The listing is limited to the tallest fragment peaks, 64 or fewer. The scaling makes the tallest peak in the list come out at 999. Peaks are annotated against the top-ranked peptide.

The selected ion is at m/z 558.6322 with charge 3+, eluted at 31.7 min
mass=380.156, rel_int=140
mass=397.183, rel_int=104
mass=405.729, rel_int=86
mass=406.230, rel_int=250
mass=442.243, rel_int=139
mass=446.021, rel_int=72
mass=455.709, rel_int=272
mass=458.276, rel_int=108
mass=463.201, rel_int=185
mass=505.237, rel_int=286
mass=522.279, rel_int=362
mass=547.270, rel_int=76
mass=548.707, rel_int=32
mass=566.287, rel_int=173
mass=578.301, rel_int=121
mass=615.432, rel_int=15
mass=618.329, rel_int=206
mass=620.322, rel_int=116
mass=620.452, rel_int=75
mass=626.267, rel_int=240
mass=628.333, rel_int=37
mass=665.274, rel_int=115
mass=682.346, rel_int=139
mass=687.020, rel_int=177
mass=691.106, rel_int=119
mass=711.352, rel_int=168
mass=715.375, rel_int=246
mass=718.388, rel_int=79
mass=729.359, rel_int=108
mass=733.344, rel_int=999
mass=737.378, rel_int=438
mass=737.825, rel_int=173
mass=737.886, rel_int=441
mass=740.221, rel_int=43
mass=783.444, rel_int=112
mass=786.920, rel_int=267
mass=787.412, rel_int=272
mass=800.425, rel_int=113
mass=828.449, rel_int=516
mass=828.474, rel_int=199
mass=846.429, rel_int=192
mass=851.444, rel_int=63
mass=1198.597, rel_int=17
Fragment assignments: 405.729 -> b8-H2O++ | 505.237 -> y4 | 522.279 -> y9-NH3++ | 618.329 -> y5 | 715.375 -> b7 | 733.344 -> y6 | 737.378 -> y13++ | 737.886 -> y13++ isotope | 786.920 -> y14++ | 828.449 -> b8 | 846.429 -> y7
Candidate peptides:
1. TVGNNKTLLDIDNTR: very strong
Elemental formula: C69H120N22O26
Mass error: +0.2 ppm
Bond coverage: 7 of 14
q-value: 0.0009
Source protein: Keratin, type I cytoskeletal 9 (KRT9, P35527)
Taxon: Homo sapiens
Termini: one end was not made by the enzyme
Order not shown by the fragments: G3-T7, D12-R15

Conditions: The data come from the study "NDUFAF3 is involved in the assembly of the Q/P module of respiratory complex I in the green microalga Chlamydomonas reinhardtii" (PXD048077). The material is from Chlamydomonas reinhardtii. Recorded for this sample: material: purified mitochondria; extract: immunoprecipitation eluate. The proteins were cleaved with trypsin. What were the spectra measured on? Q Exactive.